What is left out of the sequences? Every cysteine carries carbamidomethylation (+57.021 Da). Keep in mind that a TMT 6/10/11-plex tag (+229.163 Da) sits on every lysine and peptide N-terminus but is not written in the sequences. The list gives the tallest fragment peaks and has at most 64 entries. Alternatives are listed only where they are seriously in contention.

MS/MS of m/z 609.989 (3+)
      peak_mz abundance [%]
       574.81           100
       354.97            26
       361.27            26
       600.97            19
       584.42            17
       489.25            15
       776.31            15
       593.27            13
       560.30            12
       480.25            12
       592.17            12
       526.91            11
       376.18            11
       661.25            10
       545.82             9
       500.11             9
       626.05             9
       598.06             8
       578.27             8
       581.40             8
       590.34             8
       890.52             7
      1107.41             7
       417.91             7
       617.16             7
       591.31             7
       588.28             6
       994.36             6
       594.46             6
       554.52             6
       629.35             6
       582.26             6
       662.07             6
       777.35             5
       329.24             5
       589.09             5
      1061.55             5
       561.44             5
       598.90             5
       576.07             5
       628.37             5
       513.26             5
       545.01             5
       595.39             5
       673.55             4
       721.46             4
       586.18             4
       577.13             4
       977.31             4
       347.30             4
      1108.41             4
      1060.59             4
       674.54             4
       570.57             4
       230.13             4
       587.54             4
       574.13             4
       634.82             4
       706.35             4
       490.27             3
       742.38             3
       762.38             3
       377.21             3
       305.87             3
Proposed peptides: {"IHLQLW[+31.9898]DTAGQER": "90%"}
Chemical formula: C77[13C]4H127N22[15N]O25
Backbone bonds with an ion: 8 of 12
Measured neutral mass: 1826.945 Da
Residues the ladder does not order: I1-H2, G10-R13
Fragment ions:
  361.27 b4(2+)
  584.42 b7(2+)
  489.25 y4
  776.31 y7
  593.27 b3
  560.30 y5
  480.25 b2
  526.91 b6(2+)
  661.25 y6
  626.05 b8-H2O(2+)
  1107.41 y9
  994.36 y8
  594.46 b3 13C
  662.07 y6 13C
  777.35 y7 13C
  561.44 y5 13C
  721.46 b4
  977.31 y8-NH3
  1108.41 y9 13C
  634.82 b8(2+)
  490.27 y4 13C

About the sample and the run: This one is from Mus musculus. Enzyme used for proteolysis: trypsin. MS instrument: Orbitrap Fusion Lumos | fragmentation: CID. Fragments were measured at unit resolution, so match them within 0.5 m/z.